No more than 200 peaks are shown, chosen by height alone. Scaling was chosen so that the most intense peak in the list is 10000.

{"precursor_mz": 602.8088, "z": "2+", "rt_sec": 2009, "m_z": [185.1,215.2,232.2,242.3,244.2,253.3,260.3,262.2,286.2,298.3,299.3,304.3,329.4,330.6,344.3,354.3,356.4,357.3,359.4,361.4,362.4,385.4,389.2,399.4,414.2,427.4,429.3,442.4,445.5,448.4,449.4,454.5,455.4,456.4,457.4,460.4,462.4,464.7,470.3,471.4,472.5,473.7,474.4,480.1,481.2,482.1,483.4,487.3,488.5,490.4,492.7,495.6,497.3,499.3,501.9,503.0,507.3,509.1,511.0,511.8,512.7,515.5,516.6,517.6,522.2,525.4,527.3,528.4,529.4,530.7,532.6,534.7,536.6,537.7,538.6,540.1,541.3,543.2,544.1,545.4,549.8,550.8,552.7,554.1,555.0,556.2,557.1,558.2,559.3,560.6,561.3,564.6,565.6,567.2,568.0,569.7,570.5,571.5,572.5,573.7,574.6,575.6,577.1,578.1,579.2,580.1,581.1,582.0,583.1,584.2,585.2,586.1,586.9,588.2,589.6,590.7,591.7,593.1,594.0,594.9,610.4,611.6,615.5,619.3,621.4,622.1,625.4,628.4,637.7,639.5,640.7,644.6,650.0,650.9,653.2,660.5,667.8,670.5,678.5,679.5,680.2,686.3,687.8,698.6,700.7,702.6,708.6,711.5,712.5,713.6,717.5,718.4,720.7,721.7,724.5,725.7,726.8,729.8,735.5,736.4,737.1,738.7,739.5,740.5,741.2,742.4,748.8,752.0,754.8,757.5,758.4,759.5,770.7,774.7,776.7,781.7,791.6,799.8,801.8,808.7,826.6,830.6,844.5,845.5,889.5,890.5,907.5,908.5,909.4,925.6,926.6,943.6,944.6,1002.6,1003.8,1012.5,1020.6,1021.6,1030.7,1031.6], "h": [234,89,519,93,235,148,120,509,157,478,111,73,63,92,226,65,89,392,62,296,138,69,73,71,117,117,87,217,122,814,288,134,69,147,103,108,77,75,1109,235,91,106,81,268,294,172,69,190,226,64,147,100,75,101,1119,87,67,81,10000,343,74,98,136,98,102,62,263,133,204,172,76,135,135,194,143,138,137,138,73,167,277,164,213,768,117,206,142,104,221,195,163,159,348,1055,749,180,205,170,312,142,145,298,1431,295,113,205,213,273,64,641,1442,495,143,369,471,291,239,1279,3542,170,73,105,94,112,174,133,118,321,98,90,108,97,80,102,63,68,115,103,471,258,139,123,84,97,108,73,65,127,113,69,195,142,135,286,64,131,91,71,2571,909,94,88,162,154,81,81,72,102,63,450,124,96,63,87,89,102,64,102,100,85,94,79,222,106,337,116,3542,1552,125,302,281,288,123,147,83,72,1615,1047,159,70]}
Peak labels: y2 262.2; y3 361.4; y4 448.4; y6 678.5; y7 735.5; y8 907.5; y9 1020.6; y9++ 511.0; y10++ 567.2; b3 298.3; b4 470.3; b5 527.3; b6 628.4; b7 757.5; b8 844.5; b9 943.6; y2-H2O 244.2; y3-NH3 344.3; y5-H2O 559.3; y8-H2O 889.5; y9-H2O++ 501.9; b9-H2O 925.6; a4 442.4; parent-H2O++ 594.0; y4 isotope 449.4; b4 isotope 471.4; y6 isotope 679.5; y7 isotope 736.4; b7 isotope 758.4; b8 isotope 845.5; y8-H2O isotope 890.5; y8 isotope 908.5; b9 isotope 944.6; y9 isotope 1021.6
Top hit: AIID[Carbamidomethyl]GTESVSR, very likely
Mods: carbamidomethylation on D4
Elemental formula: C49H85N15O20
Intensity explained: 55%
Bond coverage: 9 of 10
From protein: Receptor-type tyrosine-protein phosphatase zeta (Ptprz1, B9EKR1)
Position in protein: 195-205
Organism: Mus musculus
Precursor neutral mass: 1203.603 Da

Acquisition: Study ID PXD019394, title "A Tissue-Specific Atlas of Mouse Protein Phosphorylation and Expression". Sample from Mus musculus. Sample conditions: run type: fraction series; material: brain; extract: whole proteome, in-gel tryptic digest; fraction: 1. Proteins were cut into peptides with trypsin. Instrument: LTQ Orbitrap (fragmentation by CID). Expect fragment mass errors of up to 0.5 m/z.